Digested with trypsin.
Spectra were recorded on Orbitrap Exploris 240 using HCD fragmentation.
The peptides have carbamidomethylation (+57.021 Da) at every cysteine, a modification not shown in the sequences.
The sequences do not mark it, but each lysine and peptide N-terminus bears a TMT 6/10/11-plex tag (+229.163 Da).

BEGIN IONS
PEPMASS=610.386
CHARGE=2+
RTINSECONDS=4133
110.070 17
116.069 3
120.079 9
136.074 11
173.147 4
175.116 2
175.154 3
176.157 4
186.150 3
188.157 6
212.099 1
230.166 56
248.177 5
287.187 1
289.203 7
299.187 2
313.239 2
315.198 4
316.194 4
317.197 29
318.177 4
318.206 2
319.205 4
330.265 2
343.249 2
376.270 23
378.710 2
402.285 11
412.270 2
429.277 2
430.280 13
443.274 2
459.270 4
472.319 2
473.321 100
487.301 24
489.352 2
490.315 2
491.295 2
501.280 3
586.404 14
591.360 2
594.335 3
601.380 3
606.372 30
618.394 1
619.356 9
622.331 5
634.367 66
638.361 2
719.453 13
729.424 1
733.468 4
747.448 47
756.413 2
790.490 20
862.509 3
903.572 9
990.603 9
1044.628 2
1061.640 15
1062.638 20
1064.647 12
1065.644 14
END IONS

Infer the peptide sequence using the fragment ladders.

Converting the precursor at m/z 610.386 (2+) to neutral mass gives 1218.757 Da.

The y series goes from the C-terminus, and its starting value is water plus a proton (19.018):
y1 376.270: +357.252 = K(+229.16)
y2 473.321: +97.051 = P
y3 586.404: +113.083 = L/I
y4 733.468: +147.064 = F
y5 790.490: +57.022 = G
y6 903.572: +113.082 = L/I
Final y -> MH+: 316.19 = S with the terminal +229.16

b fragments, read from the N-terminus, starting with one proton (1.007):
b1 317.197: +316.190 = S with the terminal +229.16
b2 430.280: +113.083 = L/I
b3 487.301: +57.021 = G
b4 634.367: +147.066 = F
b5 747.448: +113.081 = L/I
The gap from the last b ion to the whole peptide (MH+, less water) is 454.31, which corresponds to possibly K(+229.16) + P

Matched peptide: SIGFLPK. Calculated mass: 1218.774 Da. The mass differences alone cannot distinguish L from I.

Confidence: very high
Matched peaks: [(120.079, "F immonium"), (230.166, "intact tag"), (289.203, "a1"), (317.197, "b1"), (318.177, "internal-IGF"), (376.270, "y1"), (402.285, "a2"), (412.270, "b2-H2O"), (430.280, "b2"), (473.321, "y2"), (487.301, "b3"), (586.404, "y3"), (601.380, "parent-H2O++"), (606.372, "a4"), (634.367, "b4"), (719.453, "a5"), (733.468, "y4"), (747.448, "b5"), (790.490, "y5"), (903.572, "y6")]